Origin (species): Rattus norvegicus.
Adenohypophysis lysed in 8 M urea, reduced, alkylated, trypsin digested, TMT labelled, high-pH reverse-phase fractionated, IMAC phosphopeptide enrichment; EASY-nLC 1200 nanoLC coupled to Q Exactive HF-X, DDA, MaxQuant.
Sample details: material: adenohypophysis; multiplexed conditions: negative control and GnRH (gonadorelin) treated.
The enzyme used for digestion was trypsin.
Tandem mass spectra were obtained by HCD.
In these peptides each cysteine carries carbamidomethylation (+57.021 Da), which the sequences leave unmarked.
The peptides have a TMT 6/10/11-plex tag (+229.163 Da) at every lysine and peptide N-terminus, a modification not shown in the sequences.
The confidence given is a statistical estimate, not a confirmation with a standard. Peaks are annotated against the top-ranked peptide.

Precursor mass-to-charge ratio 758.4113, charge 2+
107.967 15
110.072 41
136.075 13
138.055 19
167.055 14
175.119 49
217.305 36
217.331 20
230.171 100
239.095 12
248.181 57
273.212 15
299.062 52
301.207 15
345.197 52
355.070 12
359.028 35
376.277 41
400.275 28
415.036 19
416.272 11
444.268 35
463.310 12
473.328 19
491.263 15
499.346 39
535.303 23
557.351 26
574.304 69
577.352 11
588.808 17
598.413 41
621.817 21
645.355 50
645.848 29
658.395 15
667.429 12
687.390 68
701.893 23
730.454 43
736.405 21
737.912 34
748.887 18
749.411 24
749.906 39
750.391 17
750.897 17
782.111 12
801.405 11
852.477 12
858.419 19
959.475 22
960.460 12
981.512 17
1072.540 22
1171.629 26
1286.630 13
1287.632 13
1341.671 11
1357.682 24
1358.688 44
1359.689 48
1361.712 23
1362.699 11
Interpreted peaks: 110.072 imm(H) | 175.119 y1 | 230.171 whole tag | 345.197 b1 | 416.272 a2 | 444.268 b2 | 491.263 b7(2+) | 535.303 y4 | 557.351 b3 | 621.817 b9(2+) | 658.395 b4 | 749.411 precursor-H2O(2+) | 749.906 precursor-NH3(2+) | 801.405 y6 | 852.477 b6 | 858.419 y7 | 959.475 y8 | 981.512 b7 | 1072.540 y9 | 1171.629 y10
Putative IDs:
1. DVLTGHEFNVR (confidence 99%)
Modified residues: only the fixed ones | Theoretical neutral mass: 1514.8044 Da | Precursor mass error: +2.4 ppm | Matched intensity: 33% | Precursor neutral mass: 1514.808 Da | Residues whose order the peaks leave open: F8-N9